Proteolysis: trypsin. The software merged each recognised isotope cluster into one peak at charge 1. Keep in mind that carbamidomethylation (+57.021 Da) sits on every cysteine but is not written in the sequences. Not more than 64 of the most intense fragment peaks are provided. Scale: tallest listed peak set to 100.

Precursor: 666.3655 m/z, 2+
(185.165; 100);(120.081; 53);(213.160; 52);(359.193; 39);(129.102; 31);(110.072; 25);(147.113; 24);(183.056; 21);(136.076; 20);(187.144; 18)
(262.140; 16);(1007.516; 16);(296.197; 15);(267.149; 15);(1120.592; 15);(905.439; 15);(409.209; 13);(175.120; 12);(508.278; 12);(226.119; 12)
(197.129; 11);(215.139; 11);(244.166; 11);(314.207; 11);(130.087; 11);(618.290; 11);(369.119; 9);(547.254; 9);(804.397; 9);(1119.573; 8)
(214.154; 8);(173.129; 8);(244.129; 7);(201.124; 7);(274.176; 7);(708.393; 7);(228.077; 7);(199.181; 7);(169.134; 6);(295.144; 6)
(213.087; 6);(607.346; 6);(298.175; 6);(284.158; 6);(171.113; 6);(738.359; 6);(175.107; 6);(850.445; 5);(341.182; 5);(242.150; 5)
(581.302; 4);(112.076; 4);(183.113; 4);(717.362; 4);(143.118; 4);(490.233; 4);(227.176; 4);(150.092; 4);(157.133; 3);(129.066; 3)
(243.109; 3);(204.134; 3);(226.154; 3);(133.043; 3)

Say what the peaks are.
185.165 → a2
213.160 → b2
359.193 → y3
129.102 → y1-H2O
147.113 → y1
187.144 → internal-IT-CO
262.140 → y2
296.197 → b3-H2O
905.439 → y9
197.129 → internal-IT-H2O
215.139 → internal-IT
314.207 → b3
130.087 → y1-NH3
618.290 → y6
547.254 → y5
804.397 → y8
1119.573 → y11
244.129 → y2-H2O
213.087 → internal-PD
171.113 → internal-VA
341.182 → y3-H2O
717.362 → y7
143.118 → internal-VA-CO
490.233 → y4
129.066 → internal-AG

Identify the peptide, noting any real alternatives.
VITITSVAGMPDK
Certainty: near certain, 99%

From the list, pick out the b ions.
b2 and b3.

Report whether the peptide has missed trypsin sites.
None.